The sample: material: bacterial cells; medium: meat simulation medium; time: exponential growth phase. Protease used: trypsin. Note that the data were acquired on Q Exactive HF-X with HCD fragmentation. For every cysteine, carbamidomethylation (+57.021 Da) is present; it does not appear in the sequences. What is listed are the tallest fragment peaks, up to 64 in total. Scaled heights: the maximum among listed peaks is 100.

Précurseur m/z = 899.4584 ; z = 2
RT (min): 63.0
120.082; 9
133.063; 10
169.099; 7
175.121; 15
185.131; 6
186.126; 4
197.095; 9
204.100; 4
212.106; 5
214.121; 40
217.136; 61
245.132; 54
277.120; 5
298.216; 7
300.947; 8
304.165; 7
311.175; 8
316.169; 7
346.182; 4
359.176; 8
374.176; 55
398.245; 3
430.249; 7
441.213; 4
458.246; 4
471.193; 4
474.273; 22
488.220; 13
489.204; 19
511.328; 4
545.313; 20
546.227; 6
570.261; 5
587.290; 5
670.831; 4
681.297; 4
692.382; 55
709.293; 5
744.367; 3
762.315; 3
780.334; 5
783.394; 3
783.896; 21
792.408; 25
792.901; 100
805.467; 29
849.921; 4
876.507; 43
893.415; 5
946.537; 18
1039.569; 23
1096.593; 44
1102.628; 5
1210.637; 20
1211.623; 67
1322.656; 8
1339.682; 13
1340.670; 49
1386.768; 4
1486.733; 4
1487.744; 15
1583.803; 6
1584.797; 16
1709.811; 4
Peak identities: 175.121 is y1 +R | 304.165 is y2 +E | 474.273 is y4 +GL | 545.313 is y5 +A | 692.382 is y6 +F | 805.467 is y7 +I | 876.507 is y8 +A | 1039.569 is y9 +Y | 1096.593 is y10 +G | 1211.623 is y11 +N[+0.9840] | 1340.670 is y12 +E | 670.831 is y12²⁺ | 1487.744 is y13 +F | 744.367 is y13²⁺ | 1584.797 is y14 +P | 792.901 is y14²⁺ | 849.921 is y15²⁺ +N | 214.121 is b2 +VN | 311.175 is b3 +P | 458.246 is b4 +F | 587.290 is b5 +E | 1322.656 is y12-H2O | 783.896 is y14-H2O²⁺ | 197.095 is b2-NH3 | 570.261 is b5-NH3 | 186.126 is a2 | 430.249 is a4 | 185.131 is internal AI | 212.106 is internal NP | 217.136 is internal PF-CO | 245.132 is internal PF | 277.120 is internal FE | 359.176 is internal NPF | 374.176 is internal PFE | 488.220 is internal NPFE | 489.204 is internal PFEN[+0.9840] | 546.227 is internal PFEN[+0.9840]G | 709.293 is internal PFEN[+0.9840]GY | 120.082 is Imm-F
ID: VNPFEN[+0.9840]GYAIFAGLER 99%
Mods: deamidation on N6 | Calculated mass: 1796.8733 Da | Species: Carnobacterium maltaromaticum